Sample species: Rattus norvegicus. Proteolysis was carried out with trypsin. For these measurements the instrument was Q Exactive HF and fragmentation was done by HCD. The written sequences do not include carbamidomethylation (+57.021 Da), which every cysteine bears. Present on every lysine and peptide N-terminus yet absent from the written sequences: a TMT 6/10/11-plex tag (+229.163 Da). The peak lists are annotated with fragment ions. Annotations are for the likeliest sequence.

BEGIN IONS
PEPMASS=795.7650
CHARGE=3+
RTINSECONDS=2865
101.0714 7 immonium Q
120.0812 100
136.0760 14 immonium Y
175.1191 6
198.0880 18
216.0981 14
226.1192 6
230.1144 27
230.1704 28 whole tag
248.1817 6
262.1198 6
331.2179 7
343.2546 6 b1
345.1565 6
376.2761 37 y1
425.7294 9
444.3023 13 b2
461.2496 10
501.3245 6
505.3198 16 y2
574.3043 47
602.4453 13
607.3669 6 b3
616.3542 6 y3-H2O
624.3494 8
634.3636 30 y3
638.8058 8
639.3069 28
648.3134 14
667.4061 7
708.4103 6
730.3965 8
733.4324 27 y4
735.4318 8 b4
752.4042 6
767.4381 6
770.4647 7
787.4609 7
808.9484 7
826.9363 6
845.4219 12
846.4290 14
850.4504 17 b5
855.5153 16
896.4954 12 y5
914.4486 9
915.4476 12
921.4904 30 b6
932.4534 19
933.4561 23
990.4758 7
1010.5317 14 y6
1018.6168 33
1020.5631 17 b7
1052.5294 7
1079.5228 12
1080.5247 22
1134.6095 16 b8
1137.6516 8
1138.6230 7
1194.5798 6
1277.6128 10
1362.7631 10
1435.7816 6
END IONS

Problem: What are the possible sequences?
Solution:
- LTYQDAVNLQNYVEEK [secure, 99%]

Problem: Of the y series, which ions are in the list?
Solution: y1, y2, y3, y4, y5 and y6.

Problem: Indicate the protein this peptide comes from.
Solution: E3 ubiquitin-protein ligase UBR5 (Ubr5, Q62671), residues 1808 to 1823 (not unique: other genes encoding it, 1).